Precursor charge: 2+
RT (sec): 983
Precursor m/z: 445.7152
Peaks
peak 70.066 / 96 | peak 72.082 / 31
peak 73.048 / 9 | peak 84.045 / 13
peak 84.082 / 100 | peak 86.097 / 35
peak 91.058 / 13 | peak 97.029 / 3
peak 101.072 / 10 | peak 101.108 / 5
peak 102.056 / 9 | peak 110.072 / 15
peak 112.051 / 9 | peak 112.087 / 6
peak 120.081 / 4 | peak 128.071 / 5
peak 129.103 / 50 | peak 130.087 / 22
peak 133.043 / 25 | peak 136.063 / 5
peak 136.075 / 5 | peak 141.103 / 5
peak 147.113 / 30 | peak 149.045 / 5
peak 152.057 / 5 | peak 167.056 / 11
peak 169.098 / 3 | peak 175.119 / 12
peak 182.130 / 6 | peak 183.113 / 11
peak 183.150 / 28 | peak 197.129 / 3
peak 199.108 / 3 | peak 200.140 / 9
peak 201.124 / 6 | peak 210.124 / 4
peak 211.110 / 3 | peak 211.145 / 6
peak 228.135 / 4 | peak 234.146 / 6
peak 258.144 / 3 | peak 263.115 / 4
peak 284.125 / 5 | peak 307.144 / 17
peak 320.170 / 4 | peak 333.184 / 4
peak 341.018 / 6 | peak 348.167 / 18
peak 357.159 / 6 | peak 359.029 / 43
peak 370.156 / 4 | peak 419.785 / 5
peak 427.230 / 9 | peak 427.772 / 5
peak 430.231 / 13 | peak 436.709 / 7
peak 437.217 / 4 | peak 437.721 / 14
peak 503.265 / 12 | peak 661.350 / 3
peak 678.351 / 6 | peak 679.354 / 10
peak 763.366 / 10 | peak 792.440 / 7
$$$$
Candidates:
1. QVC[+57.0215]PVC[+57.0215]K (prob. 0.95)
Modified residues: carbamidomethylation on C3 and carbamidomethylation on C6
Formula: C36H63N11O11S2
Mass error: +1.0 ppm
Matched intensity: 53%
Cleavages seen: 4 of 6
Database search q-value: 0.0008
Taxon: Homo sapiens
Measured neutral mass: 889.416 Da
Stretches of unproven order: Q1-V2, P4-V5
Annotated peaks:
mz,ion
147.113,y(1)
307.144,y(2)
503.265,y(4)
228.135,b(2)
129.103,y(1)-H2O
130.087,y(1)-NH3
210.124,b(2)-H2O
211.110,b(2)-NH3
370.156,b(3)-H2O
101.072,a(1)
200.140,a(2)
436.709,p-H2O++
357.159,int. VC[+57.0215]P
70.066,immonium P
72.082,immonium V
84.045,immonium Q-NH3
84.082,immonium K-NH3
101.108,immonium K
133.043,immonium C(cam)

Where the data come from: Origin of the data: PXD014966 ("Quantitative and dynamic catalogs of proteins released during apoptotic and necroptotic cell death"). Taxon: Homo sapiens. The sample: time: 3 h; method: label-free. Proteins were subjected to digestion with trypsin. Fragmentation method: HCD.